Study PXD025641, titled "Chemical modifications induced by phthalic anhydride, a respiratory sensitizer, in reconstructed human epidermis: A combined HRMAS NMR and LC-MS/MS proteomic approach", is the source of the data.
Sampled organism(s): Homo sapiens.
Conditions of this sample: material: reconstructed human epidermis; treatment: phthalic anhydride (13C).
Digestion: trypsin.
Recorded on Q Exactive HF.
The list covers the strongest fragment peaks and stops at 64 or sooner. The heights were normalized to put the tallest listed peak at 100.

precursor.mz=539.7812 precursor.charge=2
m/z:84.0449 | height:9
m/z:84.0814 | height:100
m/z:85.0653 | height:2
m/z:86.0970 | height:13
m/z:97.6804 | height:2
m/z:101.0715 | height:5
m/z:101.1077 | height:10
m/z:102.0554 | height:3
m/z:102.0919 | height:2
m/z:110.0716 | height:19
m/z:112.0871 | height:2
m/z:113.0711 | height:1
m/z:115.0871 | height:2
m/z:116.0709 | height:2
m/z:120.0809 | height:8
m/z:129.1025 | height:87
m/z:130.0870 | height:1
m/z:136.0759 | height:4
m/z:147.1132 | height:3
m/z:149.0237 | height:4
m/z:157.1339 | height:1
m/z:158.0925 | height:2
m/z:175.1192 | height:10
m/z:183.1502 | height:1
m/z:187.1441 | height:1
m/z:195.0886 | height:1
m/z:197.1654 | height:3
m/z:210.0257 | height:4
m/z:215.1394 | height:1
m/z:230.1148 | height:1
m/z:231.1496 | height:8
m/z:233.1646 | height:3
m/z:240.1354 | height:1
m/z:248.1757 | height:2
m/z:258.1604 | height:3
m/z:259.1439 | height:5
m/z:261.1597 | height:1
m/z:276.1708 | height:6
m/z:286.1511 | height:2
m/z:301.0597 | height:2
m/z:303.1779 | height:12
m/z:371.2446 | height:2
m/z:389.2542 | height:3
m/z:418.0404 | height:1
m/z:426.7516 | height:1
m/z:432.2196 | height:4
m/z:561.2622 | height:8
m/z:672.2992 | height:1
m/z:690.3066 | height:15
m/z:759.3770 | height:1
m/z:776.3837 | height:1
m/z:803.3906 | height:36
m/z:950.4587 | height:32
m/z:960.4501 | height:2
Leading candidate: KFLEEEQR (secure)
PTMs: none | Share of listed intensity explained: 64% | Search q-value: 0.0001 | Observed mass: 1077.548 Da
Peak identities:
m/z:84.0449 | height:9 | assignment:imm(E-H2O)
m/z:84.0814 | height:100 | assignment:imm(K-NH3)
m/z:85.0653 | height:2 | assignment:?
m/z:86.0970 | height:13 | assignment:imm(L/I)
m/z:97.6804 | height:2 | assignment:?
m/z:101.0715 | height:5 | assignment:imm(Q)
m/z:101.1077 | height:10 | assignment:a1
m/z:102.0554 | height:3 | assignment:imm(E)
m/z:102.0919 | height:2 | assignment:?
m/z:110.0716 | height:19 | assignment:?
m/z:112.0871 | height:2 | assignment:imm(R-NH3)
m/z:113.0711 | height:1 | assignment:?
m/z:115.0871 | height:2 | assignment:?
m/z:116.0709 | height:2 | assignment:?
m/z:120.0809 | height:8 | assignment:imm(F)
m/z:129.1025 | height:87 | assignment:?
m/z:130.0870 | height:1 | assignment:?
m/z:136.0759 | height:4 | assignment:?
m/z:147.1132 | height:3 | assignment:?
m/z:149.0237 | height:4 | assignment:?
m/z:157.1339 | height:1 | assignment:?
m/z:158.0925 | height:2 | assignment:y1-NH3
m/z:175.1192 | height:10 | assignment:y1
m/z:183.1502 | height:1 | assignment:?
m/z:187.1441 | height:1 | assignment:?
m/z:195.0886 | height:1 | assignment:?
m/z:197.1654 | height:3 | assignment:?
m/z:210.0257 | height:4 | assignment:?
m/z:215.1394 | height:1 | assignment:?
m/z:230.1148 | height:1 | assignment:?
m/z:231.1496 | height:8 | assignment:?
m/z:233.1646 | height:3 | assignment:?
m/z:240.1354 | height:1 | assignment:?
m/z:248.1757 | height:2 | assignment:a2
m/z:258.1604 | height:3 | assignment:b2-H2O
m/z:259.1439 | height:5 | assignment:b2-NH3
m/z:261.1597 | height:1 | assignment:?
m/z:276.1708 | height:6 | assignment:b2
m/z:286.1511 | height:2 | assignment:y2-NH3
m/z:301.0597 | height:2 | assignment:?
m/z:303.1779 | height:12 | assignment:y2
m/z:371.2446 | height:2 | assignment:b3-H2O
m/z:389.2542 | height:3 | assignment:b3
m/z:418.0404 | height:1 | assignment:?
m/z:426.7516 | height:1 | assignment:?
m/z:432.2196 | height:4 | assignment:y3
m/z:561.2622 | height:8 | assignment:y4
m/z:672.2992 | height:1 | assignment:y5-H2O
m/z:690.3066 | height:15 | assignment:y5
m/z:759.3770 | height:1 | assignment:?
m/z:776.3837 | height:1 | assignment:b6
m/z:803.3906 | height:36 | assignment:y6
m/z:950.4587 | height:32 | assignment:y7
m/z:960.4501 | height:2 | assignment:?